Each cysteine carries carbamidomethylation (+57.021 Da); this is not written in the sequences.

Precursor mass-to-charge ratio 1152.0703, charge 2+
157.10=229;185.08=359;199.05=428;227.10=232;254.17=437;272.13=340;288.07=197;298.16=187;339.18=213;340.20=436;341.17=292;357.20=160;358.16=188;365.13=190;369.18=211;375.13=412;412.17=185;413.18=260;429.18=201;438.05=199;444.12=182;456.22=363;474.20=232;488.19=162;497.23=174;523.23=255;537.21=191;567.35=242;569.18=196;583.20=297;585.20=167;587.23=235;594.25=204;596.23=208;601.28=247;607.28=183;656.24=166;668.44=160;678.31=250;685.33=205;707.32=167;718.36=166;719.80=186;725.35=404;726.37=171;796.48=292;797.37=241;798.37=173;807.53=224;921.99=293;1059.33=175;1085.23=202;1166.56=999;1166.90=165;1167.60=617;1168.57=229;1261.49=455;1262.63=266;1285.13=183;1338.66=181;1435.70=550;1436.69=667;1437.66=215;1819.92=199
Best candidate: LISDGDVSAAISCAFAGTNIHAL, 0.90
Mods: only the fixed ones | Precursor error: -0.1 ppm | Bond coverage: 9 of 22 | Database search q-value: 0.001 | Protein: D-fructose 1,6-bisphosphatase class 2/sedoheptulose 1,7-bisphosphatase (Tery_0948, Q117I5) | Neutral mass: 2302.126 Da | Termini: one end was not made by the enzyme | Residues whose order the peaks leave open: S3-D4, G5-D6, V7-I11, S12-F15, N19-I20, H21-L23
Ions assigned: 340.20 -> y3 +HAL, 567.35 -> y5 +NI, 668.44 -> y6 +T, 725.35 -> y7 +G, 796.48 -> y8 +A, 1261.49 -> y12, 227.10 -> b2 +LI, 429.18 -> b4 +SD, 601.28 -> b6 +GD, 185.08 -> y2-H2O, 707.32 -> y7-H2O, 412.17 -> b4-NH3, 583.20 -> b6-H2O, 199.05 -> a2, 726.37 -> y7 13C, 1262.63 -> y12 13C

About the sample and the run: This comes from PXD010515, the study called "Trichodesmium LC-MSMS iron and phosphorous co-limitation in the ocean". The sample originates from Trichodesmium erythraeum IMS101. Sample details: strain: IMS101. Proteins were proteolysed with trypsin. Acquired on Orbitrap Fusion. Fragment m/z values are accurate only to about 0.5.